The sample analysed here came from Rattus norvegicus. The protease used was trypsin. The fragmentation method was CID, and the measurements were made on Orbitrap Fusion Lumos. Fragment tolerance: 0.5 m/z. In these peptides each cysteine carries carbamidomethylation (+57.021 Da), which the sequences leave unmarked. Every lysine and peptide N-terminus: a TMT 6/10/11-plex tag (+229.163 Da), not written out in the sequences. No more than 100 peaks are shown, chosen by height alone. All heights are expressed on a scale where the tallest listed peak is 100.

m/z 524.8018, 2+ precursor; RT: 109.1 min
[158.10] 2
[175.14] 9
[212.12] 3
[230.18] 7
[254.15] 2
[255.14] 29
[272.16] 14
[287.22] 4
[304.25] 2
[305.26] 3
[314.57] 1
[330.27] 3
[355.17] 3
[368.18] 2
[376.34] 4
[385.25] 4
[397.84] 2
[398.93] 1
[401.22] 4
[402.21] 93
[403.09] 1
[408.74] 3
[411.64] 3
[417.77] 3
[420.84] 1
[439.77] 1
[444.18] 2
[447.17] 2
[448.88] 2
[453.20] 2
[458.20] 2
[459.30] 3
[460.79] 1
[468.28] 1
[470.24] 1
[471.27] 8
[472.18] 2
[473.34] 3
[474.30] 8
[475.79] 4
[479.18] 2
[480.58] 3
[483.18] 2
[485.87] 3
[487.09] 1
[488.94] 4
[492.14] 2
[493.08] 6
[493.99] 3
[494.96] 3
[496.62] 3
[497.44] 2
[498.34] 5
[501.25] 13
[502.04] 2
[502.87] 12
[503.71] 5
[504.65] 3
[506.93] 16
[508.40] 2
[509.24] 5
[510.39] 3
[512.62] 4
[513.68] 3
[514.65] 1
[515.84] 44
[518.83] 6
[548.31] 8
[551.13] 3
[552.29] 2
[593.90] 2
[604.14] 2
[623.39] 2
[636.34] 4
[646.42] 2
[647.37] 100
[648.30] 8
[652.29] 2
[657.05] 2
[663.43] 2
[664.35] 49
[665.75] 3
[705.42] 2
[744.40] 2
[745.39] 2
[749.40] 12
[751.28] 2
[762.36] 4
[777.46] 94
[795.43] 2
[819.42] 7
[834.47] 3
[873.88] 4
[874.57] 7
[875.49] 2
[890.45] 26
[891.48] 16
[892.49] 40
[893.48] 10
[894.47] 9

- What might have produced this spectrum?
  GDVYIPR [99%]

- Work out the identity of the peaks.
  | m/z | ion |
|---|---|
| 158.10 | y1-NH3 |
| 175.14 | y1 |
| 254.15 | y2-H2O |
| 255.14 | y2-NH3 |
| 272.16 | y2 |
| 287.22 | b1 |
| 385.25 | y3 |
| 402.21 | b2 |
| 403.09 | b2 isotope |
| 473.34 | a3 |
| 501.25 | b3 |
| 515.84 | p-H2O++ |
| 548.31 | y4 |
| 636.34 | a4 |
| 647.37 | y5 |
| 648.30 | y5 isotope |
| 664.35 | b4 |
| 749.40 | a5 |
| 762.36 | y6 |
| 777.46 | b5 |
| 874.57 | b6 |
| 875.49 | b6 isotope |

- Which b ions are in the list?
  b1, b2, b3, b4, b5 and b6.